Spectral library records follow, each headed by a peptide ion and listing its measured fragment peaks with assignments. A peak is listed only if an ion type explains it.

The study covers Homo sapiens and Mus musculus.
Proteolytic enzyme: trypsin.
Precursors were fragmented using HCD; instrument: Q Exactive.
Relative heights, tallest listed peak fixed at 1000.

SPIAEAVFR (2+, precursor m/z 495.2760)
(70.066,576) "P immonium"
(72.082,238) "V immonium"
(84.045,73) "E-H2O immonium"
(86.097,1000) "L/I immonium"
(102.056,74) "E immonium"
(120.081,153) "F immonium"
(157.098,387) "a2"
(157.134,42) "int. IA-CO"
(175.120,157) "y1"
(183.150,215) "int. PI-CO"
(185.093,318) "b2"
(185.128,45) "int. IA"
(201.089,24) "int. AE"
(211.145,81) "int. PI"
(280.167,61) "b3-H2O"
(282.182,42) "int. PIA"
(298.176,91) "b3"
(305.162,59) "y2-NH3"
(322.189,45) "y2"
(369.214,54) "b4"
(421.260,35) "y3"
(451.759,89) "y8 2+"
(486.274,33) "precursor-H2O 2+"
(492.295,151) "y4"
(621.337,260) "y5"
(692.375,724) "y6"
(805.459,291) "y7"
Posterior probability: 0.99

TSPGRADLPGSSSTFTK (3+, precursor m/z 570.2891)
(120.081,177) "F immonium"
(129.103,232) "y1-H2O"
(130.087,214) "y1-NH3"
(145.061,68) "int. GS"
(147.113,177) "y1"
(155.082,88) "int. PG"
(161.093,624) "a2"
(185.093,124) "int. SP"
(189.088,359) "b2"
(230.151,71) "y2-H2O"
(248.161,236) "y2"
(395.233,111) "y3"
(447.226,116) "y9-H2O 2+"
(456.228,508) "y9 2+"
(497.248,447) "int. PGRAD"
(554.775,78) "b12-H2O 2+"
(583.308,95) "y5"
(610.332,520) "int. PGRADL"
(670.344,128) "y6"
(685.329,401) "b7"
(712.368,73) "y14 2+"
(751.892,95) "y15-H2O 2+"
(752.383,144) "y15-NH3 2+"
(757.373,188) "y7"
(760.891,1000) "y15 2+"
(796.388,79) "y8-H2O"
(798.414,241) "b8"
(814.396,531) "y8"
(893.440,73) "y9-H2O"
(911.447,339) "y9"
(1024.537,75) "y10"
Posterior probability: 0.99

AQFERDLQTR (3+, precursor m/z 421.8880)
(101.072,41) "Q immonium"
(102.056,44) "E immonium"
(112.088,39) "R-NH3 immonium"
(120.081,188) "F immonium"
(158.093,53) "y1-NH3"
(172.109,17) "a2"
(175.120,162) "y1"
(183.077,182) "b2-NH3"
(200.104,147) "b2"
(249.124,40) "int. FE-CO"
(259.109,15) "int. FE-H2O"
(259.141,35) "y2-NH3"
(276.167,71) "y2"
(277.119,21) "int. FE"
(386.212,35) "y3-H2O"
(387.200,28) "y3-NH3"
(394.723,119) "y6 2+"
(404.227,82) "y3"
(433.220,18) "int. FER"
(450.239,26) "y7-H2O 2+"
(450.734,28) "y7-NH3 2+"
(451.232,31) "y7-NH3 2+ iso1"
(459.245,129) "y7 2+"
(517.311,136) "y4"
(523.775,18) "y8-H2O 2+"
(524.267,55) "y8-NH3 2+"
(532.779,1000) "y8 2+"
(548.247,64) "int. FERD"
(587.804,32) "y9-H2O 2+"
(588.296,386) "y9-NH3 2+"
(596.809,146) "y9 2+"
(614.329,15) "y5-H2O"
(632.338,70) "y5"
(771.411,38) "y6-NH3"
(900.450,47) "y7-NH3"
Posterior probability: 0.99

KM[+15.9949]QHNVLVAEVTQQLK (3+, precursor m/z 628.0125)
(130.087,142) "y1-NH3"
(147.113,177) "y1"
(171.113,118) "int. VA"
(173.093,127) "int. AE-CO"
(201.087,144) "int. AE"
(230.114,92) "int. TQ"
(300.155,103) "int. VAE"
(319.639,100) "b5-NH3 2+"
(328.154,829) "b5 2+"
(358.172,108) "int. TQQ"
(369.175,153) "b6-NH3 2+"
(377.688,1000) "b6 2+"
(388.256,107) "y3"
(434.232,574) "b7 2+"
(483.763,209) "b8 2+"
(519.284,118) "b9 2+"
(541.255,152) "b4"
(617.361,407) "y5"
(622.002,77) "precursor-H2O 3+"
(655.297,144) "b5"
(716.436,325) "y6"
(754.366,165) "b6"
(845.481,325) "y7"
(867.454,139) "b7"
(916.512,618) "y8"
(1015.583,442) "y9"
(1128.670,154) "y10"
Posterior probability: 0.99